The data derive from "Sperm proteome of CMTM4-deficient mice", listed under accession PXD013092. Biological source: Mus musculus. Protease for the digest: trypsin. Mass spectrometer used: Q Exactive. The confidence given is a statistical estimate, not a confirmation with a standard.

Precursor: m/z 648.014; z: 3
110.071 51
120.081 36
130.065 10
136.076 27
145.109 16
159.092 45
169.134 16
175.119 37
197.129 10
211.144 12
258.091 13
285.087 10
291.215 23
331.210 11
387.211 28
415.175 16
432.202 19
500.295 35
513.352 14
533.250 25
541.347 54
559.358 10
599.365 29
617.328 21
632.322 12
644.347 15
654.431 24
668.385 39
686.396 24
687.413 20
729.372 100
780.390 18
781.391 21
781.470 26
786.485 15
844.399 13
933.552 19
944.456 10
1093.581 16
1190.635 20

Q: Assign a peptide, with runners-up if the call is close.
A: [+144.1021]-NQIVSLLWDPVTPC[+57.0215]R
Estimated confidence: near certain

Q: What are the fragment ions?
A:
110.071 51 ?
120.081 36 ?
130.065 10 ?
136.076 27 ?
145.109 16 cleaved tag
159.092 45 imm(W)
169.134 16 int PV-28
175.119 37 y1
197.129 10 int PV
211.144 12 ?
258.091 13 int PC[+57.0215]
285.087 10 ?
291.215 23 ?
331.210 11 ?
387.211 28 b2
415.175 16 y3-17
432.202 19 y3
500.295 35 b3
513.352 14 ?
533.250 25 y4
541.347 54 ?
559.358 10 ?
599.365 29 b4
617.328 21 ?
632.322 12 y5
644.347 15 ?
654.431 24 ?
668.385 39 b5-18
686.396 24 b5
687.413 20 ?
729.372 100 y6
780.390 18 ?
781.391 21 ?
781.470 26 b6-18
786.485 15 ?
844.399 13 y7
933.552 19 ?
944.456 10 ?
1093.581 16 ?
1190.635 20 ?

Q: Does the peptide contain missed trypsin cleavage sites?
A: None were missed.